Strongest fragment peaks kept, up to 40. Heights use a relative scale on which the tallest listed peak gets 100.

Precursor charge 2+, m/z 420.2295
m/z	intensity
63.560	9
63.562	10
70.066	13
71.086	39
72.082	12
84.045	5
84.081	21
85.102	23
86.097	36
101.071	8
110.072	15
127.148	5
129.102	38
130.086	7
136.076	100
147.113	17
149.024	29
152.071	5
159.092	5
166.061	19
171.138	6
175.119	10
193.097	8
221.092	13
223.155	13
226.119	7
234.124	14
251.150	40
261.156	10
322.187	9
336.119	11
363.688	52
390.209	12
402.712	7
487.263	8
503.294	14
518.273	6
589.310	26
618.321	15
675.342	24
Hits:
#1 LHAAWNK [almost certain]
Molecular formula: C39H58N12O9 | Calculated mass: 838.4450 Da | Precursor error: -0.6 ppm | Share of listed intensity explained: 44% | Backbone bonds with an ion: 5 of 6 | Organism: Drosophila melanogaster
Labelled peaks:
* 84.081 = imm K-17
* 86.097 = imm L/I
* 110.072 = imm H
* 129.102 = y1-18
* 130.086 = y1-17
* 147.113 = y1
* 159.092 = imm W
* 223.155 = a2
* 251.150 = b2
* 261.156 = y2
* 322.187 = b3
* 363.688 = y6^2
* 518.273 = y4
* 589.310 = y5
* 675.342 = b6-18
Looks chimeric with: YGDLTNR, 2+, precursor 419.71. Ions: y1 175.119, b2 221.092, b3 336.119, y3 390.209, y4 503.294, y5 618.321

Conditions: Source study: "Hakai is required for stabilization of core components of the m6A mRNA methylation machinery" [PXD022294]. Organism: Drosophila melanogaster. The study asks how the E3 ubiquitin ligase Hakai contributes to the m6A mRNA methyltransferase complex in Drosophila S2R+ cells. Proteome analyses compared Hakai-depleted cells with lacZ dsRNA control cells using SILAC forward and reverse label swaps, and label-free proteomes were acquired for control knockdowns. Sample details: strain: S2R+; material: cells; genotype: control knockdown (lacZ dsRNA). Proteolysis was carried out with trypsin. The peptide ions were fragmented by HCD; the mass spectrometer was Q Exactive Plus.